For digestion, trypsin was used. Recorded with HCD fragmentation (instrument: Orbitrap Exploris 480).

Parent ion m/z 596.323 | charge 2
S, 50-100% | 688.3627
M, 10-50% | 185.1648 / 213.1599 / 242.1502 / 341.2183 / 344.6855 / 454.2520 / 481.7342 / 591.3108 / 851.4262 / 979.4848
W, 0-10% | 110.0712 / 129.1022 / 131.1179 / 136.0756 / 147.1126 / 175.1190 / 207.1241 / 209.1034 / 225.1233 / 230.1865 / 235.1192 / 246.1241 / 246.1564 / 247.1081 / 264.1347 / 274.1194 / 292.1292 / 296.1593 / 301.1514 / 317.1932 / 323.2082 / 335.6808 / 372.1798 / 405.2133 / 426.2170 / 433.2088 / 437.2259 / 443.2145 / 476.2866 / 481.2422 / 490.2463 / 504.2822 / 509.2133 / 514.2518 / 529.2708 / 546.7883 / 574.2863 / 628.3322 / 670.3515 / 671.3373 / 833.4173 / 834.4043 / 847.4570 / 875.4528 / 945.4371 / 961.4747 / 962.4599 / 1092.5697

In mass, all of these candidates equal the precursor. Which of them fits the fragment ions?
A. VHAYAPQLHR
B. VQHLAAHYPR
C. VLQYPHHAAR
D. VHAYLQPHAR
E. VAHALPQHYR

C
How many b and y ions match? 3 for A, 3 for B, 18 for C, 5 for D and 3 for E.

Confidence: confident
Fragment matches: 688.3627 [y6], 851.4262 [y7], 185.1648 [a2], 979.4848 [y8], 341.2183 [b3], 454.2520 [y4], 213.1599 [b2], 344.6855 [y6^2+], 481.7342 [y8-NH3^2+], 242.1502 [int(LQ)], 591.3108 [y5], 296.1593 [y5^2+], 546.7883 [y9^2+], 317.1932 [y3], 962.4599 [y8-NH3], 175.1190 [y1], 264.1347 [int(QY-CO)], 426.2170 [y7^2+], 110.0712 [imm H], 671.3373 [y6-NH3], 235.1192 [int(PH)], 490.2463 [y8^2+], 292.1292 [int(QY)], 246.1564 [y2], 437.2259 [y4-NH3], 1092.5697 [y9], 136.0756 [imm Y], 207.1241 [int(PH-CO)], 834.4043 [y7-NH3], 504.2822 [b4], 405.2133 [int(LQY)], 514.2518 [int(PHHAA)], 372.1798 [int(PHH)], 574.2863 [y5-NH3], 476.2866 [a4], 209.1034 [int(HA)], 847.4570 [a7], 875.4528 [b7], 443.2145 [int(PHHA)], 323.2082 [b3-H2O]